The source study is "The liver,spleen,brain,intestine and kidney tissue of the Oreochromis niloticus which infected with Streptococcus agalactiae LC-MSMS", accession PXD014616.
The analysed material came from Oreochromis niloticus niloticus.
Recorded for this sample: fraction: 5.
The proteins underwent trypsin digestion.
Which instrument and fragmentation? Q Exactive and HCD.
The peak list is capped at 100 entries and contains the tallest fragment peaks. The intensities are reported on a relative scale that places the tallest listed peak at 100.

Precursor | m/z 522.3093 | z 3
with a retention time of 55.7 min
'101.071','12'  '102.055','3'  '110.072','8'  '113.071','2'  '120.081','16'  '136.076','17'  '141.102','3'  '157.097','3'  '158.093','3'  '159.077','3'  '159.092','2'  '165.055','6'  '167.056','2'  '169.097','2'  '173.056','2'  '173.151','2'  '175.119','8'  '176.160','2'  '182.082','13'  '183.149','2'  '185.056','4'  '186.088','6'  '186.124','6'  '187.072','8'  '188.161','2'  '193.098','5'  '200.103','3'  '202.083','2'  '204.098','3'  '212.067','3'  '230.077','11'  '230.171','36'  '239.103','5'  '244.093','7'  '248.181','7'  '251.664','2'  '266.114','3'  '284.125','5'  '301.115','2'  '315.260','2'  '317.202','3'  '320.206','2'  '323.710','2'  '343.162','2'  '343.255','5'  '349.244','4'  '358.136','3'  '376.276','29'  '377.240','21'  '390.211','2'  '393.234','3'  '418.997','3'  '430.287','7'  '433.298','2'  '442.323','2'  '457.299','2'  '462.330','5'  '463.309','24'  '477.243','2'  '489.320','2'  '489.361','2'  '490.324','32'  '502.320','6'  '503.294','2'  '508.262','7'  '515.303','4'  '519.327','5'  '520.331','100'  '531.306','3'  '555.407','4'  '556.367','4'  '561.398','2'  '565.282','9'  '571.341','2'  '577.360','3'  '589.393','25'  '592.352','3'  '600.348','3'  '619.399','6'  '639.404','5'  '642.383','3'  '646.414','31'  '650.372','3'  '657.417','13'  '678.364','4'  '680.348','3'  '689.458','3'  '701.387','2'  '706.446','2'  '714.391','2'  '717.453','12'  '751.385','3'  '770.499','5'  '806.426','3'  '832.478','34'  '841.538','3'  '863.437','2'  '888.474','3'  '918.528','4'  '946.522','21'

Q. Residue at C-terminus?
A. K, that is, lysine.

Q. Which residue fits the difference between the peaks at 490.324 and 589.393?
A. Delta = 99.069; match: valine (V) (residue mass 99.068).

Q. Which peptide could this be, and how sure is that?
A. [+229.1629]-FIVGADNVGSK[+229.1629], 0.99

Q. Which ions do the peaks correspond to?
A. 120.081 = F immonium, 157.097 = int VG, 159.077 = int AD-CO, 187.072 = int AD, 202.083 = int DN-CO, 230.077 = int DN, 230.171 = whole tag, 244.093 = int GAD, 251.664 = y3-H2O++, 301.115 = int ADN, 343.162 = int VGAD, 349.244 = a1, 358.136 = int GADN, 376.276 = y1, 377.240 = b1, 462.330 = a2, 463.309 = y2, 490.324 = b2, 502.320 = y3-H2O, 520.331 = y3, 561.398 = a3, 589.393 = b3, 619.399 = y4, 646.414 = b4, 689.458 = a5, 717.453 = b5, 832.478 = b6, 918.528 = a7, 946.522 = b7

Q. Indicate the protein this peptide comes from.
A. 60S acidic ribosomal protein P0 (RPLP0, I3KTM3), residues 28 to 38.

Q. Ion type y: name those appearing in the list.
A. y1, y2, y3 and y4.